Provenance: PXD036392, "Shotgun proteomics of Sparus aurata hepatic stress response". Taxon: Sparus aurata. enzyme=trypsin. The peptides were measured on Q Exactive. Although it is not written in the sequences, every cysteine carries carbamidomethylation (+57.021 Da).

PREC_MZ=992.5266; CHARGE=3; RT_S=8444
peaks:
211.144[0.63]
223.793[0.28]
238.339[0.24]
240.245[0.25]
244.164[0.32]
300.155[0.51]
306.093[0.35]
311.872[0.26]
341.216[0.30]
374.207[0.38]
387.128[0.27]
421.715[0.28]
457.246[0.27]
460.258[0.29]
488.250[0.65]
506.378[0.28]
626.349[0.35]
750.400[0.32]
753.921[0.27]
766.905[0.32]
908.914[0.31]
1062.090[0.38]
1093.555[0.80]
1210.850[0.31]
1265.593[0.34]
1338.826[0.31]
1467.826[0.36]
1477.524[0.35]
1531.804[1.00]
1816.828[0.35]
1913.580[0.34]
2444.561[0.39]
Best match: ADIINVVSGPITYTPDLLPM[+15.9949]VGPHQGVR
Confidence in the match: low, 60%
Measured neutral mass: 2974.558 Da
Matched peaks:
750.400 → y7
1093.555 → y10
1531.804 → y14
300.155 → b3
626.349 → b6
341.216 → int. IIN
457.246 → int. LPM[+15.9949]V